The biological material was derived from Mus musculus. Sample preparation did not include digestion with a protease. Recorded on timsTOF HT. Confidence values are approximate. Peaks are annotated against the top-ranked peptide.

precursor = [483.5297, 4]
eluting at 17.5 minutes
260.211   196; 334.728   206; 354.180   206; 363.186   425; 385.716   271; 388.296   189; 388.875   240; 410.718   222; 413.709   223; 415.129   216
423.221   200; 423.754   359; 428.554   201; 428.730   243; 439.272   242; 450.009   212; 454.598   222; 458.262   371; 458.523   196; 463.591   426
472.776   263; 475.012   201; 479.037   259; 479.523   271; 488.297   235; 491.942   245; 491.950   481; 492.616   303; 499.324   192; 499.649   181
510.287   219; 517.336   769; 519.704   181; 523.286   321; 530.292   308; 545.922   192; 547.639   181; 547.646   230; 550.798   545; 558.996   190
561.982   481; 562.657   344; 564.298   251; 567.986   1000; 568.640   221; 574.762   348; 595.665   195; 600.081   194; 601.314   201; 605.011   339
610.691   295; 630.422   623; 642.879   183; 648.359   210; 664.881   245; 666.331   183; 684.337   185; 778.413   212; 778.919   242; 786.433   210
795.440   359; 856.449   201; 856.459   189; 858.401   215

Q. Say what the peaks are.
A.
* 388.296 = y3 +KLK
* 517.336 = y4 +E
* 630.422 = y5 +I
* 423.754 = y7²⁺ +DT
* 491.950 = y12³⁺
* 530.292 = y13³⁺ +D
* 567.986 = y14³⁺ +L
* 610.691 = y15³⁺ +K
* 458.262 = b4
* 595.665 = b15³⁺
* 499.324 = y4-H2O

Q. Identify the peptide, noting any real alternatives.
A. {"TKLDLRDDKDTIEKLK": "99%"}